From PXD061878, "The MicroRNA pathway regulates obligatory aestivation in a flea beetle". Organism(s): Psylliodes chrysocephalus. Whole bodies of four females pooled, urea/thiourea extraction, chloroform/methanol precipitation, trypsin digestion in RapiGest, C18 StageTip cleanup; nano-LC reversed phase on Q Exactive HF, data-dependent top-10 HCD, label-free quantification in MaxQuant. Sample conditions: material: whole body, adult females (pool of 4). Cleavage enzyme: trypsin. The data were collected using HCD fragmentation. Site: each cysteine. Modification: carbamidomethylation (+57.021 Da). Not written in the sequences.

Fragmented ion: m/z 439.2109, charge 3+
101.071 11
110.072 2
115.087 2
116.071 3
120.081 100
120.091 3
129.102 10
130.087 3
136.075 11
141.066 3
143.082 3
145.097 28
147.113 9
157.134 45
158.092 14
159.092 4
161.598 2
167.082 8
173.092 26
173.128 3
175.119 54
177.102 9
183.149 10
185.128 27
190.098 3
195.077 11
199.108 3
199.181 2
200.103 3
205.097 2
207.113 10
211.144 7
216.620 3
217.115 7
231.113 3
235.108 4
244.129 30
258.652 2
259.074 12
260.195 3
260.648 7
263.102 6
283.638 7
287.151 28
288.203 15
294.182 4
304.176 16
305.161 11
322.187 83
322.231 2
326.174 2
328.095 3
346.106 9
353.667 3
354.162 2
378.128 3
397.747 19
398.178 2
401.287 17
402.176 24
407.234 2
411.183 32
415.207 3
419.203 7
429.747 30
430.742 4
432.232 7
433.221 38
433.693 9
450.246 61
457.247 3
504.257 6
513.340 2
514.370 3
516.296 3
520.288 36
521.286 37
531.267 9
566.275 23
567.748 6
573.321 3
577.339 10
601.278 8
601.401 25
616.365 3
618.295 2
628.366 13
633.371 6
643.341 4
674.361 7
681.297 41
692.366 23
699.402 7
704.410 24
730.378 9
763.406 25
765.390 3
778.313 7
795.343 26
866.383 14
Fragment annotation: 175.119 y1 +R; 322.187 y2 +F; 161.598 y2^2; 450.246 y3 +Q; 521.286 y4 +A; 304.176 b2 +FR; 566.275 b4 +FD; 283.638 b4^2; 681.297 b5 +D; 795.343 b6 +N; 398.178 b6^2; 866.383 b7 +A; 433.693 b7^2; 158.092 y1-NH3; 305.161 y2-NH3; 432.232 y3-H2O; 433.221 y3-NH3; 217.115 y3-NH3^2; 504.257 y4-NH3; 618.295 y5-NH3; 287.151 b2-NH3; 778.313 b6-NH3; 200.103 int AQ; 235.108 int FD-CO; 263.102 int FD; 378.128 int FDD; 419.203 int RFD; 101.071 Q immonium; 120.081 F immonium
Best candidate: FRFDDNAQFR [99%]
Mods: none; Calculated mass: 1314.6105 Da; Mass error: +0.3 ppm; Intensity explained: 47%; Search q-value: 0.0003; Source protein: Succinate--CoA ligase [ADP-forming] subunit beta, mitochondrial (PSYICH_LOCUS8601, A0A9P0CZ46); Position in protein: 258-267; Neutral mass: 1314.611 Da